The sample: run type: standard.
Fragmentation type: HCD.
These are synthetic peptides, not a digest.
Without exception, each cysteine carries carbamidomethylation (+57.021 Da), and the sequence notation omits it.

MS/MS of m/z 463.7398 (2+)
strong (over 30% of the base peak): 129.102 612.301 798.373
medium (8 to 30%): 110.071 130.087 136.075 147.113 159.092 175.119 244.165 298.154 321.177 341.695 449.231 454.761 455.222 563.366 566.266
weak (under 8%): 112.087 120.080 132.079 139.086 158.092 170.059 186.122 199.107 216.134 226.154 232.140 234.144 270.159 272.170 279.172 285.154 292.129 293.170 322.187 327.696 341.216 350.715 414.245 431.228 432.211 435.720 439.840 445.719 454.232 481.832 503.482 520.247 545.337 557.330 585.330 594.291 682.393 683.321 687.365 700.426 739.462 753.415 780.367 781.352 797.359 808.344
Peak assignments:
ion	m/z
y1 +K	147.113
y2 +S	234.144
y3 +S	321.177
y4 +Q	449.231
y5 +Y	612.301
y6 +W	798.373
b6	780.367
y1-H2O	129.102
y1-NH3	130.087
y2-H2O	216.134
y4-H2O	431.228
y4-NH3	432.211
y5-H2O	594.291
y6-NH3	781.352
b2-NH3	298.154
precursor-NH3++	455.222
Imm-Y	136.075
Imm-W	159.092
Assignment: KWYQSSK
Match probability: 99%
Other candidates: none in contention
Precursor mass error: -0.8 ppm
Share of listed intensity explained: 54%
Backbone bonds with an ion: 6 of 6
Neutral mass: 925.465 Da
Residues the ladder does not order: none